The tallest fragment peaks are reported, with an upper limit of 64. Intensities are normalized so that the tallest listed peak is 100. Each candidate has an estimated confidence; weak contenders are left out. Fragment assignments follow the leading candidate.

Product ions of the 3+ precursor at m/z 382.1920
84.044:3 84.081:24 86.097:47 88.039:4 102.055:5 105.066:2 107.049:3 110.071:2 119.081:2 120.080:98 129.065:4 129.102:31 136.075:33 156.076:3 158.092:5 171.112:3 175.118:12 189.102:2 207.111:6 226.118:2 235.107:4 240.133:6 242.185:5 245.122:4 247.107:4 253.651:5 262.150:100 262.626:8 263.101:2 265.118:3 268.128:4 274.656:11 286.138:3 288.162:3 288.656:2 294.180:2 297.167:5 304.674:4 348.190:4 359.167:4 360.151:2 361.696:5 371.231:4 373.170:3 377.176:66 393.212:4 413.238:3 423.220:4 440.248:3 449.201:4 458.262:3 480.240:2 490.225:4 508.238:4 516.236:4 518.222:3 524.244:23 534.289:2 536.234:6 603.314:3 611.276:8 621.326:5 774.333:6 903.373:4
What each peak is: 262.150 = y2, 120.080 = imm. F, 377.176 = y3, 86.097 = imm. L/I, 136.075 = imm. Y, 84.081 = imm. K-NH3, 524.244 = y4, 175.118 = y1, 611.276 = y5, 262.626 = y4^2+, 207.111 = int. SF-CO, 774.333 = y6, 158.092 = y1-NH3, 102.055 = imm. E, 242.185 = b2, 621.326 = b5, 359.167 = y3-H2O, 903.373 = y7, 235.107 = int. SF, 245.122 = y2-NH3, 516.236 = y8^2+, 508.238 = int. KEYS, 371.231 = b3, 88.039 = imm. D, 84.044 = imm. E-H2O, 603.314 = b5-H2O, 360.151 = y3-NH3, 263.101 = int. FD, 534.289 = b4
What it could be:
  LKEYSFDSR | 99%
Modifications: none; Molecular formula: C51H77N13O17; Error: -1.6 ppm; Share of listed intensity explained: 76%; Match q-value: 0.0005; Stretches of unproven order: none

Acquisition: The study covers Homo sapiens and Mus musculus. Enzymatic digestion was performed using trypsin. Data acquired on Q Exactive.